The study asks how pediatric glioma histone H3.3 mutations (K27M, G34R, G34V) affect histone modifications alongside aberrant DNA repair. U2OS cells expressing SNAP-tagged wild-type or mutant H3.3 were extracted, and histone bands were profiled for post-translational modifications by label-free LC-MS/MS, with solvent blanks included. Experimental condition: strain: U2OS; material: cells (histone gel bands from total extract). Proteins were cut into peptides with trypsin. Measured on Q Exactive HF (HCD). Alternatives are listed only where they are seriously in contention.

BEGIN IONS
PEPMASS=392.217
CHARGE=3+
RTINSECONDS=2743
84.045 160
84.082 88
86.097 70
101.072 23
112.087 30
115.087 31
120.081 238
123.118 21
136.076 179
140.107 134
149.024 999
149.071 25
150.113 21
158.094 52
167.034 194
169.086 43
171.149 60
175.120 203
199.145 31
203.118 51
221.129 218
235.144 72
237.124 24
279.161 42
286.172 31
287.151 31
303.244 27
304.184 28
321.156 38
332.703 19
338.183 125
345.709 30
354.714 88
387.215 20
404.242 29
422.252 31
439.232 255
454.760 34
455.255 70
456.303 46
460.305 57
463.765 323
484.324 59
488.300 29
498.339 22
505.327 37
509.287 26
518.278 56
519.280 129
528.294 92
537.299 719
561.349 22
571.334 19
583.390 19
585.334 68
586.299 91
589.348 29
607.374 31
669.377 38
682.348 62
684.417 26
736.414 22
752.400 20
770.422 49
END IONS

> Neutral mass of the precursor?
M = (m/z − 1.00728) × 3 = 1173.629 Da.

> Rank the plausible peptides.
TFRK[Propionyl]FTYR
Chance of being right: 0.90

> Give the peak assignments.
  112.087 Imm-R-NH3
  120.081 Imm-F
  136.076 Imm-Y
  158.094 y1-NH3
  175.120 y1
  203.118 b3++
  221.129 a2
  286.172 b4-H2O++
  321.156 y2-NH3
  338.183 y2
  387.215 b3-H2O
  439.232 y3
  454.760 y6-H2O++
  455.255 y6-NH3++
  463.765 y6++
  488.300 internal FRK[Propionyl]
  528.294 y7-H2O++
  537.299 y7++
  561.349 a4
  571.334 b4-H2O
  586.299 y4
  589.348 b4
  736.414 b5
  770.422 y5

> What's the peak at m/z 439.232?
Peak m/z 439.232 -> y3: the last 3 residues (TYR), charge 1+.

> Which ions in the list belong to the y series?
y1, y2, y3, y4, y5, y6 and y7.

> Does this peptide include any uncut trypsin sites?
Yes: after R3 (1 in all).

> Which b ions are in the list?
b3, b4 and b5.